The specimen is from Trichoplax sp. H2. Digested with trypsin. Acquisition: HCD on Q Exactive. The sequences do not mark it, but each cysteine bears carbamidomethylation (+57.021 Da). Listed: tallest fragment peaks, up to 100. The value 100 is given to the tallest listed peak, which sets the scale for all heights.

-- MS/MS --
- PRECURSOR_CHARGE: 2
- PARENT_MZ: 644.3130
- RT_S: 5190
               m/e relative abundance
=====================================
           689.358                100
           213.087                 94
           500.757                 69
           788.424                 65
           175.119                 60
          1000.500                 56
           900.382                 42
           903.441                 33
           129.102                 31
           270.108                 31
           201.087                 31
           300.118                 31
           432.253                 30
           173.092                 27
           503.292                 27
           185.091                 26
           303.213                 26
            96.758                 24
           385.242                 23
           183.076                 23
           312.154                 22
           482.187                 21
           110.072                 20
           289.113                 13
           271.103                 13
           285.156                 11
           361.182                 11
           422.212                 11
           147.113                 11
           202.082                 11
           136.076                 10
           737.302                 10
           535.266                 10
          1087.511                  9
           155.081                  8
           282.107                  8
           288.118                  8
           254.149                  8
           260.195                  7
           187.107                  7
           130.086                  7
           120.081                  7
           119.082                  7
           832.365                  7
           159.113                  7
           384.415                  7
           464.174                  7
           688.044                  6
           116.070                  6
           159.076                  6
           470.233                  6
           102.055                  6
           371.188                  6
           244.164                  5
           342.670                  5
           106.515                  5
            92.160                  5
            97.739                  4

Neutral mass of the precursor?
1286.611 Da = 2 × (m/z − 1.00728).

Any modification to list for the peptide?
No, nothing to report.

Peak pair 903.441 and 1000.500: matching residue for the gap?
The spacing comes out at 97.059. That corresponds to proline (P), residue mass 97.053.

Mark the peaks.
y6 at 689.358 | PD internal at 213.087 | y9++ at 500.757 | y7 at 788.424 | y1 at 175.119 | y9 at 1000.500 | y8 at 903.441 | b3-H2O at 270.108 | b2 at 201.087 | SPD internal at 300.118 | a2 at 173.092 | y4 at 503.292 | SP internal at 185.091 | b2-H2O at 183.076 | PDV internal at 312.154 | b5-H2O at 482.187 | y10-H2O++ at 535.266 | SPD-H2O internal at 282.107 | b3 at 288.118 | AS internal at 159.076 | a1 at 102.055

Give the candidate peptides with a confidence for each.
1. EASPDVGETNLR | 0.99

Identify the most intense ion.
The m/z 689.358 peak is y6, meaning the last 6 residues (GETNLR), charge 1+.